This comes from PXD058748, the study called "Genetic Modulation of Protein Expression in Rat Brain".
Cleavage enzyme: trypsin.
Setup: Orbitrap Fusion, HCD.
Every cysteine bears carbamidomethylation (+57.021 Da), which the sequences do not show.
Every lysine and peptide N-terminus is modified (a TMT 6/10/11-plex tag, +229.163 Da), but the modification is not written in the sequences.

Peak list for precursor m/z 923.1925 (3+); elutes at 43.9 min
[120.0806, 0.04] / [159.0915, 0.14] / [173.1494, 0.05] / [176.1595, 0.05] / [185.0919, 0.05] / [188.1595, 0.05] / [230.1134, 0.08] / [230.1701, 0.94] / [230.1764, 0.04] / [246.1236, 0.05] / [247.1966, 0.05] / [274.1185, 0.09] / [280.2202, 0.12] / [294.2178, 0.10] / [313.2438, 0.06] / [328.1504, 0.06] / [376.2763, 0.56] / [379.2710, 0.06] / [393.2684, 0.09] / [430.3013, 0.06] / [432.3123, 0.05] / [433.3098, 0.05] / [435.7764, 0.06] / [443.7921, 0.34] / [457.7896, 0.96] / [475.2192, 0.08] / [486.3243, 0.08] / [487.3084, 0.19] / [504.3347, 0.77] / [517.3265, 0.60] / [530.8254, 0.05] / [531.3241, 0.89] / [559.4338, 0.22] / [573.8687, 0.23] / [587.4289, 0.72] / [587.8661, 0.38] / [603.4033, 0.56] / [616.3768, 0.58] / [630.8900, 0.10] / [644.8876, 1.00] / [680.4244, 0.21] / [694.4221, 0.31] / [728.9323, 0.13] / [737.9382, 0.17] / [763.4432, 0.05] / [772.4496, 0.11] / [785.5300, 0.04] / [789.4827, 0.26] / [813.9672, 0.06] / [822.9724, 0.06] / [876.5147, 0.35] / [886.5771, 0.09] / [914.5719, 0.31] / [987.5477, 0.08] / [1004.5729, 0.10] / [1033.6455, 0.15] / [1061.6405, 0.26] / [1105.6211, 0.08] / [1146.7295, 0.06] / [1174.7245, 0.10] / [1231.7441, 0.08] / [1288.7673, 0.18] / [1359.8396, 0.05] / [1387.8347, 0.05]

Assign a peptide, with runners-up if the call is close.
{"KPTEFIGGVSSTTQSWVQK": "99%"}

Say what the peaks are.
mz,ion
376.2763,y1
504.3347,y2
603.4033,y3
789.4827,y4
876.5147,y5
1004.5729,y6
1105.6211,y7
587.4289,b1
294.2178,b1^2
785.5300,b3
393.2684,b3^2
914.5719,b4
457.7896,b4^2
1061.6405,b5
531.3241,b5^2
1174.7245,b6
587.8661,b6^2
1231.7441,b7
616.3768,b7^2
1288.7673,b8
644.8876,b8^2
1387.8347,b9
694.4221,b9^2
737.9382,b10^2
486.3243,y2-H2O
487.3084,y2-NH3
772.4496,y4-NH3
987.5477,y6-NH3
728.9323,b10-H2O^2
822.9724,b12-H2O^2
559.4338,a1
886.5771,a4
1033.6455,a5
1146.7295,a6
1359.8396,a9
230.1134,int(TQ)
246.1236,int(SW-CO)
274.1185,int(SW)
328.1504,int(PTE)
475.2192,int(PTEF)
120.0806,imm. F
159.0915,imm. W
230.1701,tag ion

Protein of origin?
Erythrocyte membrane protein band 4.1-like 3 (Epb41l3, A6KF70), residues 823 to 841; it is shared, with other genes numbering 1.

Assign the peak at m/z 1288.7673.
The ion b8 gives the peak at m/z 1288.7673; it corresponds to the first 8 residues (KPTEFIGG), charge 1+.